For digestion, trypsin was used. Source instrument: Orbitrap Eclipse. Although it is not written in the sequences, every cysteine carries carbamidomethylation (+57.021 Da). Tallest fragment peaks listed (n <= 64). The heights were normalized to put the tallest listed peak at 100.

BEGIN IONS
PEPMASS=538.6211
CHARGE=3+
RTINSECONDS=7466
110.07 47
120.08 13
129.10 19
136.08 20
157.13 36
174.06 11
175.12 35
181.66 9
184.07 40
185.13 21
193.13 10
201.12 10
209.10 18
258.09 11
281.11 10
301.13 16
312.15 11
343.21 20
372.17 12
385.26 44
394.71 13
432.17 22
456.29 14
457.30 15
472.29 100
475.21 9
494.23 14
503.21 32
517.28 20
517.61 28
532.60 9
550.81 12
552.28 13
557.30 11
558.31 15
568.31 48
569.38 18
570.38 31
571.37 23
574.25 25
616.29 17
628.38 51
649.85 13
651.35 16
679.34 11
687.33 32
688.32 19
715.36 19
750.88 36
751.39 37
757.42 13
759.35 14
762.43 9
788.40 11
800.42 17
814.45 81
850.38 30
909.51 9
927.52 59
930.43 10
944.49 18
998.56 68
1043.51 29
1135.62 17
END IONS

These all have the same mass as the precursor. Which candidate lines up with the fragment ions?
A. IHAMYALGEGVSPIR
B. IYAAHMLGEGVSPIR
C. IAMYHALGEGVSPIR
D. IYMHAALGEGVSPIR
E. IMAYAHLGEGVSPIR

IAMYHALGEGVSPIR, labeled C. Tally of matched b and y ions: 14 for A, 12 for B, 19 for C, 14 for D and 15 for E.

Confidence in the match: 0.99
Assignments: [(472.29, "y(4)"), (814.45, "y(8)"), (998.56, "y(10)"), (927.52, "y(9)"), (628.38, "y(6)"), (568.31, "y(11)^2+"), (110.07, "imm(H)"), (385.26, "y(3)"), (751.39, "y(14)^2+ M+1"), (750.88, "y(14)^2+"), (157.13, "a(2)"), (175.12, "y(1)"), (503.21, "internal AMYH"), (687.33, "b(6)"), (1043.51, "b(10)"), (432.17, "internal MYH"), (185.13, "b(2)"), (136.08, "imm(Y)"), (715.36, "y(13)^2+"), (209.10, "internal HA"), (1135.62, "y(11)"), (616.29, "b(5)"), (800.42, "b(7)"), (301.13, "internal YH"), (649.85, "y(12)^2+"), (757.42, "y(7)"), (372.17, "internal YHA"), (193.13, "y(3)^2+"), (909.51, "y(9)-18")]
Another precursor seems to contribute: SREALIESGVLIPAR (3+), giving y(3) 343.21, y(4) 456.29, b(5) 557.30, y(5) 569.38